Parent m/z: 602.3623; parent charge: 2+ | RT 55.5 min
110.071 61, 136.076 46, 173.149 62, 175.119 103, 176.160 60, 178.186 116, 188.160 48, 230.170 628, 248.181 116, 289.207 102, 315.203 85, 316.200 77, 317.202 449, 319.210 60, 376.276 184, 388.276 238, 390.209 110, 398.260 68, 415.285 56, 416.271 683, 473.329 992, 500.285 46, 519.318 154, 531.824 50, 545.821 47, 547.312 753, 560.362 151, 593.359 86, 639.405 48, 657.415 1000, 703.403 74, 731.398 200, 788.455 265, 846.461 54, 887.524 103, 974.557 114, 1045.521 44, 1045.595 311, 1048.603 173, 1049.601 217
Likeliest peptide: [TMT6plex]-SVMPSPK[TMT6plex]
Confidence in the match: confident, 99%
Alternatives: none
PTMs: a TMT 6/10/11-plex tag on the N-terminus and a TMT 6/10/11-plex tag on K7 | Chemical formula: C48[13C]8H96N10[15N]2O14S | Calculated monoisotopic mass: 1202.7099 Da | Explained intensity: 75% | Backbone bonds with an ion: 6 of 6 | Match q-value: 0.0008 | Termini: one end was not made by the enzyme | Order taken from the database: none
Labelled peaks: 230.170 (intact tag); 289.207 (a1); 317.202 (b1); 376.276 (y1); 388.276 (a2); 398.260 (b2-H2O); 416.271 (b2); 473.329 (y2); 519.318 (a3); 547.312 (b3); 560.362 (y3); 593.359 (parent-H2O++); 639.405 (y4-H2O); 657.415 (y4); 703.403 (a5); 731.398 (b5); 788.455 (y5); 887.524 (y6)

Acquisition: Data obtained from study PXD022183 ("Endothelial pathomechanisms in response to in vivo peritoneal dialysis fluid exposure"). Sample source (organism): Homo sapiens. Enzyme used for proteolysis: trypsin. Fragmentation was carried out by HCD, with Q Exactive as the instrument.